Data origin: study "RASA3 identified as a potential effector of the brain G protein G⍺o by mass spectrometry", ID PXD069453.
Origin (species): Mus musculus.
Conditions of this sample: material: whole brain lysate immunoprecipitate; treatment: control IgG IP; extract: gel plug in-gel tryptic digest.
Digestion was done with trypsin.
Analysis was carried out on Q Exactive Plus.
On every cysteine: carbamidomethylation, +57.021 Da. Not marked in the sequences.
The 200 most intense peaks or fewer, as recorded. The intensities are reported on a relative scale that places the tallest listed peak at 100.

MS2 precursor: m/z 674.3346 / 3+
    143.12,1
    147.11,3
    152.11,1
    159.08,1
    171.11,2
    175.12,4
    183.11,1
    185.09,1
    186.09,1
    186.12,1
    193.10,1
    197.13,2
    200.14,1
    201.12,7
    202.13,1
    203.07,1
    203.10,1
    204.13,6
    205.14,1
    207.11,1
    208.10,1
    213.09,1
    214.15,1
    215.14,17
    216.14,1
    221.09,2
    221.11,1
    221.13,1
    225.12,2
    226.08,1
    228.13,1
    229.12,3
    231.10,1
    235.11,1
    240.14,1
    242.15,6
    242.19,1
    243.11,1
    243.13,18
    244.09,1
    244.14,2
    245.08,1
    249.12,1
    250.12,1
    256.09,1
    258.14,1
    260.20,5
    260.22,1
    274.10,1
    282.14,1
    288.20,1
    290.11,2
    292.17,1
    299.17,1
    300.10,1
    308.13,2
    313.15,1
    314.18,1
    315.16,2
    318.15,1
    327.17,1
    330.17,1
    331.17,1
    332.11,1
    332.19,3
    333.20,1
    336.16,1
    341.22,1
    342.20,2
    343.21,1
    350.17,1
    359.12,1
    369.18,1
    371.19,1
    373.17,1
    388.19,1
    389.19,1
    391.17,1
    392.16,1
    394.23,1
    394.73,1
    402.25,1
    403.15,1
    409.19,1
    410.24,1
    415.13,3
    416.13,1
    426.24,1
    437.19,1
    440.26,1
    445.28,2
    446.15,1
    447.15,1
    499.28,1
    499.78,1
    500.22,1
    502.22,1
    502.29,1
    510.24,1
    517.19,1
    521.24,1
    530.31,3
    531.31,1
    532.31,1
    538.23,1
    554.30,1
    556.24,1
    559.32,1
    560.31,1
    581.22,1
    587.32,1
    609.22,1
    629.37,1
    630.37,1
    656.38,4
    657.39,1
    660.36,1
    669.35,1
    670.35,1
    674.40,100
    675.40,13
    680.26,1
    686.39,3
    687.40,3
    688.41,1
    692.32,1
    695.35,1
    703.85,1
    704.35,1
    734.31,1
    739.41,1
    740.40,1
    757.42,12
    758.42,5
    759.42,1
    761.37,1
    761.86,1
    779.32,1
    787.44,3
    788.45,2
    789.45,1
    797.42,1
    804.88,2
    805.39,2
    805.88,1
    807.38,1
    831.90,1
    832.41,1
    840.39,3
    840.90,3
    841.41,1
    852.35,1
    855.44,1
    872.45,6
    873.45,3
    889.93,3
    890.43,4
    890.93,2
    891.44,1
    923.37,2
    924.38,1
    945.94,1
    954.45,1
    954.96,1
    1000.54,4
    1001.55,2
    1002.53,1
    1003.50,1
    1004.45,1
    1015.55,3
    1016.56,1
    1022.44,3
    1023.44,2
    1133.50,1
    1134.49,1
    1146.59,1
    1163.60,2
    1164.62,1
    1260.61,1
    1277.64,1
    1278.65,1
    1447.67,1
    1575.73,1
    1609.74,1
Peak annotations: y1 = 147.11, y2 = 204.13, y3 = 332.19, y4 = 445.28, y5 = 559.32, y7 = 757.42, y8 = 872.45, y9 = 1000.54, y10 = 1163.60, y11 = 1277.64, y12^2 = 703.85, y13^2 = 761.37, y14^2 = 804.88, y15^2 = 840.39, y16^2 = 889.93, y17^2 = 954.45, b2 = 243.13, b3 = 342.20, y2-H2O = 186.12, y3-H2O = 314.18, y3-NH3 = 315.16, y7-H2O = 739.41, y11-NH3 = 1260.61, y17-NH3^2 = 945.94, b2-H2O = 225.12, a2 = 215.14, internal VA-CO = 143.12, internal AS = 159.08, internal VA = 171.11, internal DP-CO = 185.09, internal QG = 186.09, internal NL-CO = 200.14, internal Q[+0.9840]V-CO = 201.12, internal SD = 203.07, internal DP = 213.09, internal LQ-CO = 214.15, internal EN-H2O = 226.08, internal NL = 228.13, internal Q[+0.9840]V = 229.12, internal VAS-H2O = 240.14, internal LQ = 242.15, internal EN = 244.09, internal DE = 245.08, internal ASD-H2O = 256.09, internal VAS = 258.14, internal ASD = 274.10, internal YK = 292.17, internal LQG = 299.17, internal PTN = 313.15, internal SDE = 332.11, internal DEN = 359.12, internal VASD = 373.17, internal ASDE = 403.15, internal PTNL = 426.24, internal SDEN = 446.15, internal NYKD = 521.24, internal Q[+0.9840]V-CO 13C = 202.13, y2 13C = 205.14, a2 13C = 216.14, b2 13C = 244.14, y3 13C = 333.20, b3 13C = 343.21, y7 13C = 758.42, y7 13C2 = 759.42, y13^2 13C = 761.86, y15^2 13C = 840.90, y8 13C = 873.45, y16^2 13C = 890.43, y16^2 13C2 = 890.93, y17^2 13C = 954.96, y9 13C = 1001.55, y11 13C = 1278.65
Putative peptide: LQ[+0.9840]VASDENYKDPTNLQGK
Certainty: tentative
Not ruled out: LQVASDENYKDPTNLQGK selected as M+1 (tentative)
The extra dalton could be deamidation or an isotope peak.
Source protein: Spectrin alpha chain, non-erythrocytic 1 (Sptan1, P16546) | Species: Mus musculus | Precursor neutral mass: 2019.982 Da